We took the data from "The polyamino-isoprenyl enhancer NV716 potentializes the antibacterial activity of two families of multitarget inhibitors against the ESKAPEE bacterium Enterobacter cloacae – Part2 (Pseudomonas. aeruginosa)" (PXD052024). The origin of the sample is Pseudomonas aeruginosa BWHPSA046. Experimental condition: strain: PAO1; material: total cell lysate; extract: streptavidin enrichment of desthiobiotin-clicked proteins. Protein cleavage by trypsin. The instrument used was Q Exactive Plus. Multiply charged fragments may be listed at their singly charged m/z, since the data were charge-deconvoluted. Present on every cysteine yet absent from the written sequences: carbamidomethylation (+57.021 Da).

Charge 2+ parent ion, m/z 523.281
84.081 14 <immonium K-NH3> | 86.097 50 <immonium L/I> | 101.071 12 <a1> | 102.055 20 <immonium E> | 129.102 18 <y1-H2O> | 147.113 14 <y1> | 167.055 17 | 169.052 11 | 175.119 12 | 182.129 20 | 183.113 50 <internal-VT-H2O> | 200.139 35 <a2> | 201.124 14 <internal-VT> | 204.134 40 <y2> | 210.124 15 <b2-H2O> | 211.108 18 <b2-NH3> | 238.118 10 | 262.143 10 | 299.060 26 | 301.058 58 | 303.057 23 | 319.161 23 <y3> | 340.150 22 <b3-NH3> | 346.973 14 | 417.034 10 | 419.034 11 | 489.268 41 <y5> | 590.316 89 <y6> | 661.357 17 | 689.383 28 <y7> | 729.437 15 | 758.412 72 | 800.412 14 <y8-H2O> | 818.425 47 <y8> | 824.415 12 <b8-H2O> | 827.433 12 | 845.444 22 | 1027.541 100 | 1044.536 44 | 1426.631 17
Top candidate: QVEVTGLDGK [secure, 99%]
Mods: none; Molecular formula: C44H76N12O17; Calculated monoisotopic mass: 1044.5451 Da; Bonds covered: 7 of 9; Order taken from the database: Q1-V2, G6-L7